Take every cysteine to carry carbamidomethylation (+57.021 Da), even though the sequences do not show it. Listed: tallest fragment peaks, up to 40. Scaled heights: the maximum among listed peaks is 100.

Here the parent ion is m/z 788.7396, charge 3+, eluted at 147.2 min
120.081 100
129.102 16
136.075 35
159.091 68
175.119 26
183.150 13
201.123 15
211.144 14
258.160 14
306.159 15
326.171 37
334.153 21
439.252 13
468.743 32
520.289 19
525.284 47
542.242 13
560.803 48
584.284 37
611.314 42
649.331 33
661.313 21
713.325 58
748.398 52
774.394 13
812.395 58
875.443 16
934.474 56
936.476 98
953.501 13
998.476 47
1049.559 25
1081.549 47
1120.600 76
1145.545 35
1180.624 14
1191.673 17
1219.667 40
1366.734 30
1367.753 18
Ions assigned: 175.119 y1, 584.284 y4, 713.325 y5, 812.395 y6, 998.476 y7, 1145.545 y8, 611.314 b5, 306.159 b5^2+, 936.476 b8, 468.743 b8^2+, 1049.559 b9, 525.284 b9^2+, 1120.600 b10, 560.803 b10^2+, 1219.667 b11, 1366.734 b12, 520.289 y4-64, 649.331 y5-64, 748.398 y6-64, 934.474 y7-64, 1081.549 y8-64, 1191.673 a11, 183.150 int PI-28, 211.144 int PI, 326.171 int PLD, 334.153 int FW, 439.252 int PLDL, 120.081 imm F, 136.075 imm Y, 159.091 imm W
Rank 1: DRPIEPLDLAVFWVEYVM(ox)R (0.99)
PTMs: oxidation on M18
Error: -0.6 ppm
Share of listed intensity explained: 89%
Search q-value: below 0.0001
Measured neutral mass: 2363.197 Da

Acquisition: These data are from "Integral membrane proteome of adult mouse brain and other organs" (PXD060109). Sample organism: Mus musculus. The sample: genotype: wild type; material: lung; extract: integral membrane fraction (carbonate-extracted); time: adult. The protease used was trypsin.